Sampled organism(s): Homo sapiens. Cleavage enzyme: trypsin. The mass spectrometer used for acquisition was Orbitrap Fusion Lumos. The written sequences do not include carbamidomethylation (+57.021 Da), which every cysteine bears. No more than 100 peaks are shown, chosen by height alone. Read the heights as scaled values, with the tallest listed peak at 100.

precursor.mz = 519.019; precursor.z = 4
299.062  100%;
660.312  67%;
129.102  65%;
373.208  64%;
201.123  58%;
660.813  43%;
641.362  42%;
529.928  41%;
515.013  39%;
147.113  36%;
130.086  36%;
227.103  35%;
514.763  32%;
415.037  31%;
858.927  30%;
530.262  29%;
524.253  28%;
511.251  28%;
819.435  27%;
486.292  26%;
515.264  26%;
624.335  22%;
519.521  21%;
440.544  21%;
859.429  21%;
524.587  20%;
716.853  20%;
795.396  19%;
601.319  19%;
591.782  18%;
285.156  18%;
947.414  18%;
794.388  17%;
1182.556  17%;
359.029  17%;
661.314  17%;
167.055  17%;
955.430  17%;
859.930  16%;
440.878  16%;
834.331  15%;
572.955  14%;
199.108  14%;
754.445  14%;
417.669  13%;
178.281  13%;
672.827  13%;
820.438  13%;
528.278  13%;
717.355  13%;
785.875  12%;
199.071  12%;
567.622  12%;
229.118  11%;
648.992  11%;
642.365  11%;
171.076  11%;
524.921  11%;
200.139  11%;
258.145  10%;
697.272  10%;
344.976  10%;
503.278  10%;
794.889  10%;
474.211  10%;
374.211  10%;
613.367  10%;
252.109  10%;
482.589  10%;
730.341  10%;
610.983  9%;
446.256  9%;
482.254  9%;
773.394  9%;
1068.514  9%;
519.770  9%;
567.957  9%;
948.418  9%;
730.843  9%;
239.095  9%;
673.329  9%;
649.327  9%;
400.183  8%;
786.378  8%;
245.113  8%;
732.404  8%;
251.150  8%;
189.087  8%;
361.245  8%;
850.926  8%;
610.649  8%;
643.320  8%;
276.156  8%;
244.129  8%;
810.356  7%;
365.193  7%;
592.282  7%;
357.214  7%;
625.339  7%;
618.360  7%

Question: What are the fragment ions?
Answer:
- y1-H2O, 129.102
- y1-NH3, 130.086
- y1, 147.113
- b4-NH3++, 199.108
- int(DL-CO), 201.123
- b2-NH3, 227.103
- int(DL), 229.118
- b2, 244.129
- int(IH), 251.150
- int(HN), 252.109
- y2-H2O, 258.145
- y2, 276.156
- int(LGN), 285.156
- b3, 357.214
- int(IHN), 365.193
- y3, 373.208
- y3 M+1, 374.211
- int(DLGN), 400.183
- y11+++, 440.544
- y11+++ M+1, 440.878
- b8++, 446.256
- y4, 486.292
- b9++, 503.278
- b5-NH3, 511.251
- precursor-NH3++++, 514.763
- precursor-NH3++++ M+1, 515.013
- precursor-NH3++++ M+2, 515.264
- b5, 528.278
- b14+++, 529.928
- b14+++ M+1, 530.262
- b15+++, 567.622
- b15+++ M+1, 567.957
- y15+++, 572.955
- y10++, 591.782
- y10++ M+1, 592.282
- y5, 601.319
- y16+++, 610.649
- y16+++ M+1, 610.983
- a6, 613.367
- b6-NH3, 624.335
- b6-NH3 M+1, 625.339
- b6, 641.362
- b6 M+1, 642.365
- y17+++, 648.992
- y17+++ M+1, 649.327
- y11++, 660.312
- y11++ M+1, 660.813
- y11++ M+2, 661.314
- y12++, 716.853
- y12++ M+1, 717.355
- b7, 754.445
- y13++, 773.394
- b14-NH3++, 785.875
- b14-NH3++ M+1, 786.378
- b14++, 794.388
- b14++ M+1, 794.889
- y7, 795.396
- b15++, 850.926
- y15++, 858.927
- y15++ M+1, 859.429
- y15++ M+2, 859.930
- y8, 955.430
- y9, 1068.514
- y10, 1182.556

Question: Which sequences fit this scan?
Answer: {"KDLGNIIHNLCGHDLPEK": 0.99}

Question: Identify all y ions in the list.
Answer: y1, y2, y3, y4, y5, y7, y8, y9, y10, y11, y12, y13, y15, y16 and y17.